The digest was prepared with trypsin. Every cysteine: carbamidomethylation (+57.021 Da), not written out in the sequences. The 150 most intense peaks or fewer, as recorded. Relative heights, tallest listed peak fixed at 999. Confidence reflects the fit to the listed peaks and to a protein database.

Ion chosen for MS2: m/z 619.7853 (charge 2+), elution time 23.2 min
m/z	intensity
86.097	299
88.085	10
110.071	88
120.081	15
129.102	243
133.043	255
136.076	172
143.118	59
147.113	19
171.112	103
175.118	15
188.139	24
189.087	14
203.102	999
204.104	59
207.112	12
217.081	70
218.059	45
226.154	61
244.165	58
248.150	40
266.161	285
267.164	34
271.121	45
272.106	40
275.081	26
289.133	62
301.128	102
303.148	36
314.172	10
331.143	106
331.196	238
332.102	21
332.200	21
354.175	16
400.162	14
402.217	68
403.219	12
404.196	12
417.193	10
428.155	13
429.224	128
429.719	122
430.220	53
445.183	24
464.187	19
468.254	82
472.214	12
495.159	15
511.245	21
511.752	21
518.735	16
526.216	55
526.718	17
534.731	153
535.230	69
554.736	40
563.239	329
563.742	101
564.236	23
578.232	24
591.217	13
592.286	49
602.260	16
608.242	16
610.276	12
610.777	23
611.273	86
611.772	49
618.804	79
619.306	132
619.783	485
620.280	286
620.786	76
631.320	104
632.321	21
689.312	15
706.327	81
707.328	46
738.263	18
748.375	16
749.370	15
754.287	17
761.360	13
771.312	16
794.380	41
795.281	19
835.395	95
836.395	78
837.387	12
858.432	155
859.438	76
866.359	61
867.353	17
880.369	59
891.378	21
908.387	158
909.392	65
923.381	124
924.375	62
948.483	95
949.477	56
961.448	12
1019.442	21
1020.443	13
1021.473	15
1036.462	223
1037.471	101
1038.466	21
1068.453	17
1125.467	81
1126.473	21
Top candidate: LGCNYYHKPS
Match probability: 99%
Mods: only the fixed ones
Elemental formula: C55H79N15O16S
Calculated monoisotopic mass: 1237.5550 Da
Error: +0.9 ppm
Matched intensity: 68%
Cleavages seen: 8 of 9
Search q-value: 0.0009
Protein match: Chymotrypsin-like elastase family member 2A (CELA2A, P08217)
Species: Homo sapiens
Peptide ends: one end was not made by the enzyme
Annotation:
y2 203.102
y3 331.196
y4 468.254
y5 631.320
y6 794.380
y8 1068.453
y8(2+) 534.731
y9 1125.467
y9(2+) 563.239
b2 171.112
b3 331.143
b4 445.183
b5 608.242
b6 771.312
b8 1036.462
b8(2+) 518.735
y3-NH3 314.172
y8-NH3(2+) 526.216
b4-NH3 428.155
b5-NH3 591.217
b6-NH3 754.287
b8-NH3 1019.442
a2 143.118
a3 303.148
a4 417.193
p-H2O(2+) 610.777
p-NH3(2+) 611.273
p(2+) 619.783
int. GC 218.059
int. KP 226.154
int. HK 266.161
int. CN 275.081
int. YH 301.128
int. GCN 332.102
int. YHK 429.224
int. NYYH 578.232
int. YYHK 592.286
imm L/I 86.097
imm H 110.071
imm C(cam) 133.043
imm Y 136.076
y2 iso1 204.104
int. HK iso1 267.164
y3 iso1 332.200
y8-NH3(2+) iso1 526.718
y8(2+) iso1 535.230
y9(2+) iso1 563.742
p-NH3(2+) iso1 611.772
p(2+) iso1 620.280
p(2+) iso2 620.786
y5 iso1 632.321
b8-NH3 iso1 1020.443
b8 iso1 1037.471
b8 iso2 1038.466
y9 iso1 1126.473